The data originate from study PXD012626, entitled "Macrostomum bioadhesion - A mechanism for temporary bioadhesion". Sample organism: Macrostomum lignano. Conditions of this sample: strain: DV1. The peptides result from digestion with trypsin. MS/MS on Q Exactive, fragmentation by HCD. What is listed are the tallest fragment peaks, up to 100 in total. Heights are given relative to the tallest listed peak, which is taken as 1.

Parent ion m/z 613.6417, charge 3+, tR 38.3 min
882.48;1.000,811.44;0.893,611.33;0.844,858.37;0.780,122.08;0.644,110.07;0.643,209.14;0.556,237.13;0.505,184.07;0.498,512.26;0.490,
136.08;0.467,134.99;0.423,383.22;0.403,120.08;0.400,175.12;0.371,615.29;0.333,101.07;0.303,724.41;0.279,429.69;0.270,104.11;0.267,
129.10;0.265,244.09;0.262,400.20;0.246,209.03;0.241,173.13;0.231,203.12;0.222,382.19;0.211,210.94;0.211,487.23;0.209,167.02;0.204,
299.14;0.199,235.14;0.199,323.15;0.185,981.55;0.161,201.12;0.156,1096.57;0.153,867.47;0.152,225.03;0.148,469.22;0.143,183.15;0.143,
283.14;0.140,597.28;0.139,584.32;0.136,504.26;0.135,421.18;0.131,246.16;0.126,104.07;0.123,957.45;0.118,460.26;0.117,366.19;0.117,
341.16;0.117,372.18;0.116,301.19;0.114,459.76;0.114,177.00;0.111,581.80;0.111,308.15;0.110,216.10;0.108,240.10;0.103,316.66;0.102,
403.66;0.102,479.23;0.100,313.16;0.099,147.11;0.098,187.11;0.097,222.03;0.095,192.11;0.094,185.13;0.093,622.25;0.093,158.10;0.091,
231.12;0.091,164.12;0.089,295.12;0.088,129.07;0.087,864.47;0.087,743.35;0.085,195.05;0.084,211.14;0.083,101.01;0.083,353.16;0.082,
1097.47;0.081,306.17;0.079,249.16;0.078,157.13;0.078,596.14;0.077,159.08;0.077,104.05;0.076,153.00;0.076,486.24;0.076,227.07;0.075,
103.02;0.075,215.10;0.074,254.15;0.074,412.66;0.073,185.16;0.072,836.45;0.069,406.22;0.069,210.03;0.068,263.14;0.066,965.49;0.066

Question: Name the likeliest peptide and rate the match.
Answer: HVYSQQDVASIVEHAR [99%]

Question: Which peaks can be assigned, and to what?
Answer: {"101.07": "imm. Q", "110.07": "imm. H", "136.08": "imm. Y", "159.08": "internal AS", "173.13": "internal SI-CO", "175.12": "y1", "187.11": "internal DV-CO", "192.11": "y3^2", "201.12": "internal SI", "209.14": "a2", "215.10": "internal DV", "216.10": "internal SQ", "235.14": "internal VY-CO", "237.13": "b2", "244.09": "internal QD", "246.16": "y2", "263.14": "internal VY", "299.14": "b5-H2O^2", "306.17": "y5^2", "308.15": "b5^2", "366.19": "y3-NH3", "372.18": "b6^2", "382.19": "b3-H2O", "383.22": "y3", "400.20": "b3", "406.22": "y7^2", "421.18": "b7-NH3^2", "429.69": "b7^2", "469.22": "b4-H2O", "479.23": "b8^2", "487.23": "b4", "512.26": "y4", "597.28": "b5-H2O", "611.33": "y5", "615.29": "b5", "724.41": "y6", "743.35": "b6", "811.44": "y7", "858.37": "b7", "864.47": "y8-H2O", "882.48": "y8", "957.45": "b8", "981.55": "y9", "1096.57": "y10"}

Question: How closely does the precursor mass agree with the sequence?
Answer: Against the calculated m/z of 613.6430, the error is -2.1 ppm.

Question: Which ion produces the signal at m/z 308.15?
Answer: m/z 308.15 corresponds to b5^2, i.e. the first 5 residues (HVYSQ), charge 2+.

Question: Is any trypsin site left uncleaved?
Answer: No, none.

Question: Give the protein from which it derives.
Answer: beta-N-acetylhexosaminidase (A0A1I8HUS4), residues 113 to 128 (other genes whose proteins hold it: 7).